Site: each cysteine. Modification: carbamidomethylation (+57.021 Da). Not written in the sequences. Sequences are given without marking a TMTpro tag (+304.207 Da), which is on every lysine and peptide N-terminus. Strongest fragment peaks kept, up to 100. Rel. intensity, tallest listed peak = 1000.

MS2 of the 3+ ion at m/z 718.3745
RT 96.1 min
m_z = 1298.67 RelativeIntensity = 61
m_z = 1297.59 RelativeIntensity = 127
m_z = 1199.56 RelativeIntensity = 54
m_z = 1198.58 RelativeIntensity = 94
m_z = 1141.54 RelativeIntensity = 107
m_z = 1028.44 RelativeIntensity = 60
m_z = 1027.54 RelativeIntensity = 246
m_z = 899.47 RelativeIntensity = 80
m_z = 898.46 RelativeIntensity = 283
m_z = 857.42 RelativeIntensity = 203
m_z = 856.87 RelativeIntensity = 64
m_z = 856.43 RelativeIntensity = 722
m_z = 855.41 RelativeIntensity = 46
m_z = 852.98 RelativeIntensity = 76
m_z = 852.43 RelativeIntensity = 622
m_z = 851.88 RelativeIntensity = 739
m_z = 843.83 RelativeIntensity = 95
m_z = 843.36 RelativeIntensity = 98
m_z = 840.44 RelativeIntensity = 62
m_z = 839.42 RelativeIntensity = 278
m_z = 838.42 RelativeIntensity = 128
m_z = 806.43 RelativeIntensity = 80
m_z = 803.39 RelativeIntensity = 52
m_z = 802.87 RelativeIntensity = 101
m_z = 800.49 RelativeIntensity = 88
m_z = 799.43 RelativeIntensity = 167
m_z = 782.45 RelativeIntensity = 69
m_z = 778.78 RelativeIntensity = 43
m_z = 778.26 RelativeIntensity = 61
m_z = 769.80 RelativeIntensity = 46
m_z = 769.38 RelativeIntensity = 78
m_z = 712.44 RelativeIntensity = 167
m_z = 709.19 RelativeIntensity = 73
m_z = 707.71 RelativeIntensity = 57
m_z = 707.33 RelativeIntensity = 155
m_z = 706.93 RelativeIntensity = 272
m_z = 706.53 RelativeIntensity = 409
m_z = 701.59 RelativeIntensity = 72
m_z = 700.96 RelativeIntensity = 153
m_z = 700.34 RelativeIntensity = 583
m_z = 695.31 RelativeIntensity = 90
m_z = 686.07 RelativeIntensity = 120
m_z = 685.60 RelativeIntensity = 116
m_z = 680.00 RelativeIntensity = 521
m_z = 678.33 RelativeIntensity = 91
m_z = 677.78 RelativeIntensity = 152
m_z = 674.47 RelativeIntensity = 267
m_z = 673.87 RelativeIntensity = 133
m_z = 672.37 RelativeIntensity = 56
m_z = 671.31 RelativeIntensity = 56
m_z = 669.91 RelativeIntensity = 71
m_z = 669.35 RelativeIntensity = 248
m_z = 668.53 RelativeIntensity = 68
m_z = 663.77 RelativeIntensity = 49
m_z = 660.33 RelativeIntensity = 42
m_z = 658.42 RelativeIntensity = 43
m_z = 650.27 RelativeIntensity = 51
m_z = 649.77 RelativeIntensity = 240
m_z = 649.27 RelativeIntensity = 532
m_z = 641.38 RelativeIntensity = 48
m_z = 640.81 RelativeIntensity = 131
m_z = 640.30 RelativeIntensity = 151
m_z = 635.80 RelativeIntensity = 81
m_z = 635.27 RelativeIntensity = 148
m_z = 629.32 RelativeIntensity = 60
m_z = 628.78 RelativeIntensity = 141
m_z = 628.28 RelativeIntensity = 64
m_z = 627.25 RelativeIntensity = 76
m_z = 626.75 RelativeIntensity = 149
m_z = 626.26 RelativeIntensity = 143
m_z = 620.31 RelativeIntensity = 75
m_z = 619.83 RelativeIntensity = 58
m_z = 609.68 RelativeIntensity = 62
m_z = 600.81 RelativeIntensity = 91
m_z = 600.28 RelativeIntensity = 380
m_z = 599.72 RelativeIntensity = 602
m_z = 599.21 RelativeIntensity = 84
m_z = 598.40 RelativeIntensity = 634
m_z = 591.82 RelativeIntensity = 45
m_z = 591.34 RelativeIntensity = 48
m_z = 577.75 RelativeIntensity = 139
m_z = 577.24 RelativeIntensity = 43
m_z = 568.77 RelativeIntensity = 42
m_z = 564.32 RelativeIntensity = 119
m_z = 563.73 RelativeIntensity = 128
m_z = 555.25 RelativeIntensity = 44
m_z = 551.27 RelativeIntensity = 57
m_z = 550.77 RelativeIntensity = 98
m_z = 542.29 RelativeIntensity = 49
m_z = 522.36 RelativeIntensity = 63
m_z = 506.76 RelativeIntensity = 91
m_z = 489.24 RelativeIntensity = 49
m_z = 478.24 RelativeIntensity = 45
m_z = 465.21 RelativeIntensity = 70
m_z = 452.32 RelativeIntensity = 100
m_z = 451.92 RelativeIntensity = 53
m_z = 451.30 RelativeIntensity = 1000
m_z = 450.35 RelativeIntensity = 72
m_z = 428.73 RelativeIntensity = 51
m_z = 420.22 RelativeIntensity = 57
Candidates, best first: {"ALS[Phospho]LEENGVGSNFK": "firm"}
Modifications: phosphorylation on S3
Molecular formula: C79[13C]14H152N19[15N]4O32P
Precursor error: -2.1 ppm
Bond coverage: 11 of 13
Organism: Homo sapiens
Fragment ions:
428.73,y5++
451.30,y1+
478.24,y6++
489.24,b2+
506.76,y7++
522.36,b7-H3PO4++
550.77,b8-H3PO4++
563.73,y8++
598.40,y2+
599.21,y2+ isotope
599.72,b8++
628.78,y9++ or b10-H3PO4++
640.30,b9-H2O++
649.27,b9++
677.78,b10++
686.07,parent-H3PO4+++
712.44,y3+
769.38,b4+
782.45,y4-NH3+
799.43,y4+
802.87,b13-H3PO4++
839.42,y5-NH3+
851.88,b13++
856.43,y5+
898.46,b5+
899.47,b5+ isotope
1027.54,b6+
1028.44,b6+ isotope
1141.54,b7+
1198.58,b8+
1199.56,b8+ isotope
1297.59,b9+
1298.67,b9+ isotope

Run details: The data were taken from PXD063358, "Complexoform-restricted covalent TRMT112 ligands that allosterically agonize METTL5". The sample comes from Homo sapiens. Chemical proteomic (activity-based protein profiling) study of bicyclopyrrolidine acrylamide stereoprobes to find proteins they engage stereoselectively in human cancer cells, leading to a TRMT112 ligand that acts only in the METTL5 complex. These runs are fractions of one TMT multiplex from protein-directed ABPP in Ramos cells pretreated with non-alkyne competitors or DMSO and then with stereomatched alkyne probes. The sample: strain: Ramos; material: cells; extract: streptavidin enrichment of probe-labelled proteins (protein-directed ABPP); method: TMT multiplex, MS3, Orbitrap; multiplexed conditions: DMSO or competitors FWG-1A, FWG-1B, FWG-2A, FWG-2B (50 µM, 3 h) followed by alkyne probes FWG-3A, FWG-3B, FWG-4A, FWG-4B (10 µM, 1 h); fraction: 05. The proteins underwent trypsin digestion. Fragmentation by CID. Fragment tolerance: 0.5 m/z.